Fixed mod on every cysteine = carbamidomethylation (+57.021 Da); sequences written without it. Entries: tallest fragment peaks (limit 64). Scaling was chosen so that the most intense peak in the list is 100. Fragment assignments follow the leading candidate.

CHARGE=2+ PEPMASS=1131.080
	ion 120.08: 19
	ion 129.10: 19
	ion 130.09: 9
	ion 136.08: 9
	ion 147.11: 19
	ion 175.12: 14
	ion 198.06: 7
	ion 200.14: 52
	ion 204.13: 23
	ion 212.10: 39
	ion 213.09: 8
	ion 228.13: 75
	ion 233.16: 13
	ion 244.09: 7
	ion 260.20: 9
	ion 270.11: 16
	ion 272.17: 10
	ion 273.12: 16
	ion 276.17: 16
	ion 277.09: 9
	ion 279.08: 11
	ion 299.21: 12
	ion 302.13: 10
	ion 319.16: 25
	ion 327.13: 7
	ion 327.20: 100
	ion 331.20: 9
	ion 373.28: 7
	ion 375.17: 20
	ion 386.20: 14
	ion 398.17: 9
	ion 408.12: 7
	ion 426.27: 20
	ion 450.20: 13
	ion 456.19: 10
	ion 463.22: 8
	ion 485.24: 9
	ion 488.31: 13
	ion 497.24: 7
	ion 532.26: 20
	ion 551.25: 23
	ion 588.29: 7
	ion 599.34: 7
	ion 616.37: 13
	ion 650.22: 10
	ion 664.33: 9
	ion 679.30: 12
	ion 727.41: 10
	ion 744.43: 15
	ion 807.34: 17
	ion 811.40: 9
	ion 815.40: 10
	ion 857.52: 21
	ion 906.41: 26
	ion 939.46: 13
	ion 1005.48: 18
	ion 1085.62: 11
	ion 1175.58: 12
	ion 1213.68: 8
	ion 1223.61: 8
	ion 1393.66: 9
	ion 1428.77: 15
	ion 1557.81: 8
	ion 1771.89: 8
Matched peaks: y1-H2O (129.10), y1-NH3 (130.09), y1 (147.11), a2 (200.14), b2 (228.13), internal-QD (244.09), y2 (260.20), internal-M[Oxidation]E (277.09), internal-MM[Oxidation] (279.08), a3 (299.21), b3 (327.20), y3 (373.28), internal-MM[Oxidation]E (408.12), b4 (426.27), internal-LQQD (485.24), y4 (488.31), y5-NH3 (599.34), y5 (616.37), y6-NH3 (727.41), y6 (744.43), y7 (857.52), y9 (1085.62), y10 (1213.68), y13 (1428.77), y14 (1557.81), y16-CH4SO (1771.89)
Putative IDs: {"NLVVMM[Oxidation]EGSAQDILQQDLLK": "more likely than not", "NLVVM[Oxidation]MEGSAQDILQQDLLK": "less likely"}
The peaks do not settle the modification site.
Neutral mass: 2260.145 Da

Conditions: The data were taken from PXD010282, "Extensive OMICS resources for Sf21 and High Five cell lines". Organisms in this study: Spodoptera frugiperda and Trichoplusia ni. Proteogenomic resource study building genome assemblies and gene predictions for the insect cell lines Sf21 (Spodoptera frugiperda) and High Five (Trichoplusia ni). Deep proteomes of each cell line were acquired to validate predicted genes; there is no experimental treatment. Sample conditions: strain: Sf21; material: cells; extract: tryptic peptides, high pH reversed-phase prefractionated; method: MaxQuant Andromeda peak list, HCD FTMS. Cleavage enzyme: trypsin. Processing: isotope clusters collapsed and converted to charge 1; other peaks left as measured.